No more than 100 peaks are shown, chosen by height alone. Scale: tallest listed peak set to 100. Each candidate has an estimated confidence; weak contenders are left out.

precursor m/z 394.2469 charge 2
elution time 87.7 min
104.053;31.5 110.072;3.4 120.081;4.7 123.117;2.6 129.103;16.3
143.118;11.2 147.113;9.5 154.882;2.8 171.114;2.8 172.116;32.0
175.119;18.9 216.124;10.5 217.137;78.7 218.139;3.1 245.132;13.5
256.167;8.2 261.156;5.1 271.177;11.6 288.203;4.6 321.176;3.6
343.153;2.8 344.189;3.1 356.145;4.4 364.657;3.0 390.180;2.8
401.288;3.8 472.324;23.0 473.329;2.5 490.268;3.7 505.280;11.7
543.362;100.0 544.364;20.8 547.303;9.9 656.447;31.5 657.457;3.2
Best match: MLAAILR - confident, 98%
PTMs: none | Molecular formula: C35H66N10O8S | Error: +0.8 ppm | Bonds covered: 6 of 6 | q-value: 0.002
What each peak is: Imm-M (104.053); y1 (175.119); a2 (217.137); a2 13C (218.139); b2 (245.132); int LAA (256.167); y2-NH3 (271.177); y2 (288.203); y3 (401.288); y4 (472.324); y4 13C (473.329); y5 (543.362); y5 13C (544.364); y6 (656.447)

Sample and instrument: Peptides were produced with trypsin as the protease. The measurements were made on Q Exactive.